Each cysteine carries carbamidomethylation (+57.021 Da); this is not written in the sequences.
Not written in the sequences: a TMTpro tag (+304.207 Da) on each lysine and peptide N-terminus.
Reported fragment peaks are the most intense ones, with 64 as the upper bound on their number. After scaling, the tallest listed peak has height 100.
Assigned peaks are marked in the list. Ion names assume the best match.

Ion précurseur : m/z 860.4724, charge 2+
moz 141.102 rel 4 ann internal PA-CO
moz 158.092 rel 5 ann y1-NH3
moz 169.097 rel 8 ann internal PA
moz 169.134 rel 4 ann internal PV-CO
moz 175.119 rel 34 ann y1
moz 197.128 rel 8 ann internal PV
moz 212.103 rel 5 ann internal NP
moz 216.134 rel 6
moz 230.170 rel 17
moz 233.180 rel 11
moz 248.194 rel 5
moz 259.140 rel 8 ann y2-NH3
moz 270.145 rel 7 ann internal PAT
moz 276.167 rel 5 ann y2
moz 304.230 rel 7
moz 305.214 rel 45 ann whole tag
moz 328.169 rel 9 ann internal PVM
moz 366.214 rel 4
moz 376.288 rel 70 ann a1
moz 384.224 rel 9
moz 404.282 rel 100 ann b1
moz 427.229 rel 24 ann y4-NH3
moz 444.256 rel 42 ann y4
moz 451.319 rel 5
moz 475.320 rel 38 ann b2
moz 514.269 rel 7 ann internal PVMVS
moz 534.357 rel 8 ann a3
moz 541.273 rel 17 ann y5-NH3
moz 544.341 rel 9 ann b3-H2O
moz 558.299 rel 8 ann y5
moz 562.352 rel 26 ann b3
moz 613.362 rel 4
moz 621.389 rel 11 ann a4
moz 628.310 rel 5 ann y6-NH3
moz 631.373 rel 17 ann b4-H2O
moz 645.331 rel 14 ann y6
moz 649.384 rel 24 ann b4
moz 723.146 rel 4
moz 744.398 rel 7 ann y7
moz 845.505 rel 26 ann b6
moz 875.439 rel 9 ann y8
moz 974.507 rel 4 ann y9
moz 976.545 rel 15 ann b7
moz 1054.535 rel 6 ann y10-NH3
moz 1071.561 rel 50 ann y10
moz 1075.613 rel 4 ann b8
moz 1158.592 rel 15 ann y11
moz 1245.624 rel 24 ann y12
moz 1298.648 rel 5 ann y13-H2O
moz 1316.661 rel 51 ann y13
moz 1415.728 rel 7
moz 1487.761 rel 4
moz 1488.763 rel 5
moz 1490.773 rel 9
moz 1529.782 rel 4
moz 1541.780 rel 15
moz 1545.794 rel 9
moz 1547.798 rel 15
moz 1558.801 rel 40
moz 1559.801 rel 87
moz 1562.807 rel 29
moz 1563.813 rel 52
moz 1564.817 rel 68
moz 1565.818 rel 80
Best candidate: VASSPVMVSNPATR (99%)
Chemical formula: C67[13C]7H127N19[15N]2O23S
Monoisotopic mass: 1718.9310 Da
Error: -0.4 ppm
Share of listed intensity explained: 61%
Backbone bonds with an ion: 12 of 13
Protein match: Host cell factor 1 (Hcfc1, D3ZN95)
Protein's organism: Rattus norvegicus
Order not shown by the fragments: P11-A12

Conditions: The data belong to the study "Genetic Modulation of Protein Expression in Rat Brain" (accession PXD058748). Sample origin: Rattus norvegicus. Sample details: material: whole brain. The peptides come from proteins digested with trypsin. Tandem mass spectra were obtained on Orbitrap Fusion by means of HCD fragmentation.